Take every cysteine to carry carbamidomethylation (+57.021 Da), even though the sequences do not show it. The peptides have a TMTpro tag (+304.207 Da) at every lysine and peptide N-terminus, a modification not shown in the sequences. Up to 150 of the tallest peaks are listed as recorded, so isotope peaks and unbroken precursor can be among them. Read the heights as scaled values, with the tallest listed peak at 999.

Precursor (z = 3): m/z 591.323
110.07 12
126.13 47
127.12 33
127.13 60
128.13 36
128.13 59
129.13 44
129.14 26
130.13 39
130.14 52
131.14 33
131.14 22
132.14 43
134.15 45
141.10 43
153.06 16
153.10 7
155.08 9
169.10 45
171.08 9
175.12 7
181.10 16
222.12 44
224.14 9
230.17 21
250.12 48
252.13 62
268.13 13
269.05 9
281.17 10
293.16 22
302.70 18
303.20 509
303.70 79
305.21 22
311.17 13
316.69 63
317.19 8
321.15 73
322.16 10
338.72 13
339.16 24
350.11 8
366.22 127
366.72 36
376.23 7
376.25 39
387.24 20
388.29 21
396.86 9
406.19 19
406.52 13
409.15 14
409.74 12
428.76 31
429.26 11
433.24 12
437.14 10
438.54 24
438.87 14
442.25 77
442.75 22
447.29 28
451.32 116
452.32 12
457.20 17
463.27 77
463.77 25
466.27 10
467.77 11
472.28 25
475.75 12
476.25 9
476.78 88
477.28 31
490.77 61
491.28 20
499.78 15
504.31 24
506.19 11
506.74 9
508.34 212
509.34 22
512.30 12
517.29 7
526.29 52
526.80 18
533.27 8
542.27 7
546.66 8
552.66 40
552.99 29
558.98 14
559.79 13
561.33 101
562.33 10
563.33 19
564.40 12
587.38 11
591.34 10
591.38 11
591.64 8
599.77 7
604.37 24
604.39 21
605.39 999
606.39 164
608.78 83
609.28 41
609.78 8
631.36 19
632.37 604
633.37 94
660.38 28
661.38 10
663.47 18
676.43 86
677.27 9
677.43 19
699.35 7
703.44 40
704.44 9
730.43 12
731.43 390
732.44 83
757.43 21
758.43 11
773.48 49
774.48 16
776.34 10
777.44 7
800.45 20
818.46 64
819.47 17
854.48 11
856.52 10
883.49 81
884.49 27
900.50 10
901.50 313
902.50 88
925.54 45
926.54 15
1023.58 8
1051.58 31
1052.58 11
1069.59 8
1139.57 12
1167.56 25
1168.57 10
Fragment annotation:
126.13	reporter
127.12	reporter
127.13	reporter
128.13	reporter
128.13	reporter
129.13	reporter
129.14	reporter
130.13	reporter
130.14	reporter
131.14	reporter
131.14	reporter
132.14	reporter
134.15	reporter
141.10	internal PA-CO
155.08	internal PG
169.10	internal PA
269.05	internal ST(+79.97)
303.20	y3++
303.70	y3++ isotope
305.21	cleaved tag
338.72	y4++
350.11	internal T(+79.97)PA
376.25	b1
387.24	y5++
428.76	y6-H3PO4++
429.26	y6-H3PO4++ isotope
437.14	internal ST(+79.97)PA
447.29	b2
451.32	y1
452.32	y1 isotope
472.28	y7-H3PO4++
504.31	b3
508.34	y2
509.34	y2 isotope
561.33	b4
562.33	b4 isotope
587.38	y3-H2O
604.37	a5
605.39	y3
606.39	y3 isotope
632.37	b5
633.37	b5 isotope
676.43	y4
677.43	y4 isotope
703.44	a6
704.44	a6 isotope
731.43	b6
732.44	b6 isotope
773.48	y5
774.48	y5 isotope
800.45	b7-H2O
818.46	b7
819.47	b7 isotope
856.52	y6-H3PO4
901.50	b8-H3PO4
902.50	b8-H3PO4 isotope
1069.59	b10-H3PO4
1139.57	a10
1167.56	b10
1168.57	b10 isotope
Likeliest peptide: AAGGAVST(+79.97)PAPGK, probability 99%
Mods: phosphorylation on T8; Chemical formula: C62[13C]14H129N16[15N]4O25P; Calculated mass: 1770.9526 Da; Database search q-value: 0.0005; Observed mass: 1770.947 Da

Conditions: The sample: fraction: 1. The digest was prepared with trypsin. Fragmentation was carried out by HCD.